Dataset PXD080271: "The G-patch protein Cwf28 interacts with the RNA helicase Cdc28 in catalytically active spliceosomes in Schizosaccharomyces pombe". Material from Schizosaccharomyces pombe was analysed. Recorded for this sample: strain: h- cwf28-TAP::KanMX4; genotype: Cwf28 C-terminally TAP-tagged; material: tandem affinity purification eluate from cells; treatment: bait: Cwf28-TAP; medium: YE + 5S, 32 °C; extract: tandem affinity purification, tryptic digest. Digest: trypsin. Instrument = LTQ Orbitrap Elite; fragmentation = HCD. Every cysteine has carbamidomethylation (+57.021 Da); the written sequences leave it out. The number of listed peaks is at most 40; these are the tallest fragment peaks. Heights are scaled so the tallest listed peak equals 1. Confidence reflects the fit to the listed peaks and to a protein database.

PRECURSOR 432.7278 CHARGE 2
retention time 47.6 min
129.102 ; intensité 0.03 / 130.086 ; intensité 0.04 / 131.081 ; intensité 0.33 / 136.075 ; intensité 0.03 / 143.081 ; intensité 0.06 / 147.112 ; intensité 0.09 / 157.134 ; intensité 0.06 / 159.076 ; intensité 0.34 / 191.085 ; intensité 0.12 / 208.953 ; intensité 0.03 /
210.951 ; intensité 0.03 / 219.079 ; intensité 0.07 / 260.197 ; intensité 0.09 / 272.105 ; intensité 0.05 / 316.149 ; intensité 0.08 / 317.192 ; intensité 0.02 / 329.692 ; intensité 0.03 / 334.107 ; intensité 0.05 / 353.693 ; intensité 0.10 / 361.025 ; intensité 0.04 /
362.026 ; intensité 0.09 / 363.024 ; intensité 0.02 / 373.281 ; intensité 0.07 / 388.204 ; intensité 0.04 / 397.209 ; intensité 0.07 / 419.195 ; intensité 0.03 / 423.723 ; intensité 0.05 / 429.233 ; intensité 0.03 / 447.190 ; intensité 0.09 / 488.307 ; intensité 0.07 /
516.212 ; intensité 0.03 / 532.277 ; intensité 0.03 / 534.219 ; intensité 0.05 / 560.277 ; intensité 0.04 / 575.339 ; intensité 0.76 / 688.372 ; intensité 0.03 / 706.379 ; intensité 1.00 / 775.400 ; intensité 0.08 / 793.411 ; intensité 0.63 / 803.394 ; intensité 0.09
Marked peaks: 147.112 is y1 +K, 260.197 is y2 +I, 373.281 is y3 +L, 488.307 is y4 +D, 575.339 is y5 +S, 706.379 is y6 +M, 353.693 is y6^2, 793.411 is y7 +S, 397.209 is y7^2, 159.076 is b2 +AS, 129.102 is y1-H2O, 130.086 is y1-NH3, 688.372 is y6-H2O, 775.400 is y7-H2O, 388.204 is y7-H2O^2, 272.105 is b3-H2O, 131.081 is a2, 423.723 is precursor-H2O^2, 191.085 is int(SM-CO), 219.079 is int(SM), 316.149 is int(SDL), 334.107 is int(MSD), 429.233 is int(SDLI), 447.190 is int(MSDL)
Peptide candidates:
* ASMSDLIK | 99%
Modified residues: none | Formula: C36H65N9O13S | Theoretical neutral mass: 863.4423 Da | Precursor mass error: -1.4 ppm | Cleavages seen: 7 of 7 | Protein's organism: Schizosaccharomyces pombe | Precursor neutral mass: 863.441 Da